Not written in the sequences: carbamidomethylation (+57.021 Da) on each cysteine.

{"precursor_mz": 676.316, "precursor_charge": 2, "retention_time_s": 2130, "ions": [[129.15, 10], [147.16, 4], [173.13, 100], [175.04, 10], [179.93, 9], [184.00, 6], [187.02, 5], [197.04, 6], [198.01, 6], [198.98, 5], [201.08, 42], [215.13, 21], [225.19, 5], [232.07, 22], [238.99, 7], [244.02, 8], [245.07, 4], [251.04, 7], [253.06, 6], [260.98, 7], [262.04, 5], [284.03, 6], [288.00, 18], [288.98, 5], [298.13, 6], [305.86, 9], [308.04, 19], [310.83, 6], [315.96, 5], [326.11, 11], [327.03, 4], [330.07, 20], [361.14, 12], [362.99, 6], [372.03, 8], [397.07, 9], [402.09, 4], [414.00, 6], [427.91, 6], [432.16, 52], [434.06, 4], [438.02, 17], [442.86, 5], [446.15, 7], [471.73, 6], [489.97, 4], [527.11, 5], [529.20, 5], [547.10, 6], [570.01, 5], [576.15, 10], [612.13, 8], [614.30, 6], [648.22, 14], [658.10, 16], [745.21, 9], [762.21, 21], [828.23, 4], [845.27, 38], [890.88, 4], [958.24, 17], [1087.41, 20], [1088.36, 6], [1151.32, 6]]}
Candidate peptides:
#1 TVEIM[+15.9949]NTDAEGR [almost certain, 99%]
PTMs: oxidation on M5 | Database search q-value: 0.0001 | From protein: Peptidase B (pepB, Q9KTX5) | Residues: 270-281 | Neutral mass: 1350.617 Da
Fragment annotation: 173.13: a2 | 175.04: y1 | 184.00: b2-NH3 | 201.08: b2 | 215.13: y2-NH3 | 232.07: y2 | 330.07: b3 | 361.14: y3 | 432.16: y4 | 529.20: y5-H2O | 547.10: y5 | 576.15: y10(2+) | 648.22: y6 | 745.21: y7-NH3 | 762.21: y7

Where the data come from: Species in the dataset: Vibrio cholerae O1 biovar El Tor str. N16961 and Vibrio phage ICP1_2006_E. The sample: strain: ICP1_2006_Dha_E deltaCRISPR deltacas2-3; material: purified ICP1 virions; genotype: PLE-negative host; treatment: infection with ICP1_2006_Dha_E deltaCRISPR deltacas2-3 at MOI 2.5. Digestion enzyme: trypsin. The peptide ions were fragmented by HCD; the mass spectrometer was Orbitrap Fusion Lumos. Low-resolution MS/MS; allow 0.5 m/z on fragment masses.